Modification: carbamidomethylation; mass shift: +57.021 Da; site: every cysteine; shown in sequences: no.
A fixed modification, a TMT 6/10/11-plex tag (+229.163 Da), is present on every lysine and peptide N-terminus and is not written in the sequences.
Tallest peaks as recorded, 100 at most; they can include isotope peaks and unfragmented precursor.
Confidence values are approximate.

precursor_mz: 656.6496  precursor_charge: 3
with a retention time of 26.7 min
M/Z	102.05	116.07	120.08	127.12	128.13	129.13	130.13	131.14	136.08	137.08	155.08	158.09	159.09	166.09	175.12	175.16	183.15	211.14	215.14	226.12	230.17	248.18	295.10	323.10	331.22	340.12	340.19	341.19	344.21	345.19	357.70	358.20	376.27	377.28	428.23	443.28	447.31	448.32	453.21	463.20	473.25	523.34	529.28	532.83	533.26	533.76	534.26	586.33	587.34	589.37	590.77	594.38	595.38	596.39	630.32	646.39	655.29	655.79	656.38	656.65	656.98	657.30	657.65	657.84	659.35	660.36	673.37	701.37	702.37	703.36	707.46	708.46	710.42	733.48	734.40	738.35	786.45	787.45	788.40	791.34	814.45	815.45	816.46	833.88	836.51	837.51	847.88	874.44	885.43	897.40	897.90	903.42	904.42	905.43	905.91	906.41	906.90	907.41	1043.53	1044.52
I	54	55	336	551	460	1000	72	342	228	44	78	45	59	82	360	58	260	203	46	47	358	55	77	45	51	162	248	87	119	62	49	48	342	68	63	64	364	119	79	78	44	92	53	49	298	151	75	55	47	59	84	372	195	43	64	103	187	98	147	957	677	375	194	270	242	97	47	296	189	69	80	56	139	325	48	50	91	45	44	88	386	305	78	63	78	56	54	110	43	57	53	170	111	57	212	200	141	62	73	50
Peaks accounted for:
mz,ion
175.12,y_1
1043.53,y_8
590.77,y_9++
344.21,b_1
443.28,b_2
659.35,b_4
788.40,b_5
158.09,y_1-NH3
656.65,precursor+++
102.05,immonium E
120.08,immonium F
136.08,immonium Y
230.17,cleaved tag
127.12,reporter ion
128.13,reporter ion
129.13,reporter ion
130.13,reporter ion
131.14,reporter ion
137.08,immonium Y iso1
656.98,precursor+++ iso1
660.36,b_4 iso1
1044.52,y_8 iso1
Peptide candidates:
1) NVTDEDYFSVCLVR and a sodium ion in place of a proton (+21.982 Da), position not fixed by the fragments (prob. 0.90)

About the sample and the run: Source species: Qipengyuania flava. Cells lysed in 8 M urea with sonication, reduced, alkylated and digested with trypsin; TMT labelled; high-pH reversed-phase fractionation into 18 fractions; nanoLC-MS/MS on a Q Exactive Plus with an EASY-nLC 1000. Sample details: strain: 21-3; genome: CP032228; material: cells; genotype: wild type; medium: 2216E marine broth in artificial seawater. Protein cleavage by trypsin. Fragmentation was carried out by HCD, with Q Exactive Plus as the instrument.